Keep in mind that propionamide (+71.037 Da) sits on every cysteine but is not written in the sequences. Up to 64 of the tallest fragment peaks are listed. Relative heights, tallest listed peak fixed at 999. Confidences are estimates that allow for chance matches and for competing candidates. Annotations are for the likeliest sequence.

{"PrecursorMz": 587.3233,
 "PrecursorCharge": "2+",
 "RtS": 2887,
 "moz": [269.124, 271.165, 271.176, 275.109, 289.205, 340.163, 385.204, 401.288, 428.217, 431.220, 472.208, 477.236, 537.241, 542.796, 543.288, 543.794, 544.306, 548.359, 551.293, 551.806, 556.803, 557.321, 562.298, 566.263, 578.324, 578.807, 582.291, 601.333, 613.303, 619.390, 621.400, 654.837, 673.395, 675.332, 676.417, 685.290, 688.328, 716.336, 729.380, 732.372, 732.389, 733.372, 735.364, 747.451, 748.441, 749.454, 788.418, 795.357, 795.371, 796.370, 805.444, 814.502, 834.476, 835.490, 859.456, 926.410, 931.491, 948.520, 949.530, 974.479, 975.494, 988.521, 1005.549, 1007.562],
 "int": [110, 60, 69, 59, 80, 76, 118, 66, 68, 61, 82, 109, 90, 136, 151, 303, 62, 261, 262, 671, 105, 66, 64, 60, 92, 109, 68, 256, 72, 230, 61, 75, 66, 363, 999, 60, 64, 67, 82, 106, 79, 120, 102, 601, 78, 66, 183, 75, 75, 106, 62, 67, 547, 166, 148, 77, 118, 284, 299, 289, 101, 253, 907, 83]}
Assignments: 401.288 y3, 548.359 y4, 619.390 y5, 676.417 y6, 747.451 y7, 834.476 y8, 948.520 y9, 1005.549 y10, 551.806 y11 2+, 340.163 b4, 271.176 y2-NH3, 931.491 y9-NH3, 988.521 y10-NH3, 542.796 y11-H2O 2+, 543.288 y11-NH3 2+, 537.241 b7-H2O, 578.324 p-H2O 2+, 578.807 p-NH3 2+, 269.124 int PGN, 949.530 y9 iso1
Best hit: APGNSAGAFLIR 99%
Intensity explained: 56%
Bonds covered: 9 of 11
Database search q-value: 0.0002
From protein: Tyrosine-protein kinase Lyn (LYN, P07948)
Location: 145-156
Precursor neutral mass: 1172.632 Da
Peptide ends: one end was not made by the enzyme
Order not shown by the fragments: L10-R12

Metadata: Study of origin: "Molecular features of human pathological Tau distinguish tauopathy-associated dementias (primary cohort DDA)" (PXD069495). The sample was taken from Homo sapiens. The sample: material: cerebral cortex; clinical group: Alzheimer disease; extract: sarkosyl-insoluble fraction. Proteins were cut into peptides with trypsin. Analysis was carried out on timsTOF Pro.